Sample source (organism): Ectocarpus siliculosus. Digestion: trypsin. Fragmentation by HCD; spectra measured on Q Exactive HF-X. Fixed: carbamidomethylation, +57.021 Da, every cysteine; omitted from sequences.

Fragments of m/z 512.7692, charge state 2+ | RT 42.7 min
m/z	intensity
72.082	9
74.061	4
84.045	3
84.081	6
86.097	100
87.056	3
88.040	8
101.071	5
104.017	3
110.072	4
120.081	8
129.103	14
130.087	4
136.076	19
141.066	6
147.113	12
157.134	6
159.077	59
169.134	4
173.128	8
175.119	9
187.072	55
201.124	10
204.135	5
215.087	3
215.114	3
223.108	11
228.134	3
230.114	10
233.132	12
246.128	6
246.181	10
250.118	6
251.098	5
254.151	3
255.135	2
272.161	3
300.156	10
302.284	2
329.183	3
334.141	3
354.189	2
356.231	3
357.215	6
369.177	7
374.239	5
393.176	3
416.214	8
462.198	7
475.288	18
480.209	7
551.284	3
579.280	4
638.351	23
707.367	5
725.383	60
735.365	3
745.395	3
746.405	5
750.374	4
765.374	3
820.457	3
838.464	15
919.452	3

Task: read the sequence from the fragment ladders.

Precursor m/z = 512.7692, charge = 2+, neutral mass = 1023.524 Da.

y ions: C-terminus first, starting mass water plus a proton (19.018):
y1 147.113: +128.095 = K
y2 246.181: +99.068 = V
y3 374.239: +128.058 = Q
y4 475.288: +101.049 = T
y5 638.351: +163.063 = Y
y6 725.383: +87.032 = S
y7 838.464: +113.081 = L/I
Beyond the last y ion, up to the whole peptide (MH+): 186.07 = a gap that may be W, or A + D, or E + G (this step gives no order)

b ions read from the N-terminal end; the starting point is a proton (1.007):
b(n) 187.072: +186.065 = a gap that may be W, or A + D, or E + G (this step gives no order)
b(n) 300.156: +113.084 = L/I

From these steps alone: <gap 186.065>LSYTQVK. Mass does not tell L from I, so L stands for either.

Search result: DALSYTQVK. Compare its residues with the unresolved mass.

186.065 Da is DA, whose residues add up to 186.064.
Its calculated mass is 1023.524 Da, and the precursor gives 1023.524.

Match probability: 0.99
Fragment annotation: imm L/I 86.097, y6 725.383, a2 159.077, b2 187.072, y5 638.351, imm Y 136.076, y4 475.288, y7 838.464, y1-H2O 129.103, y1 147.113, int LS 201.124, y2 246.181, int TQ 230.114, b3 300.156, imm V 72.082, a1 88.040, int LS-CO 173.128, int SYTQ 480.209, b4-H2O 369.177, imm K-NH3 84.081, y3-NH3 357.215, y3 374.239, imm Q 101.071, y6-H2O 707.367, y1-NH3 130.087, imm T 74.061, a3 272.161, y3-H2O 356.231, int QV 228.134, int TQV 329.183, int YTQ 393.176, y7-H2O 820.457, imm Q-NH3 84.045, y6-H2O++ 354.189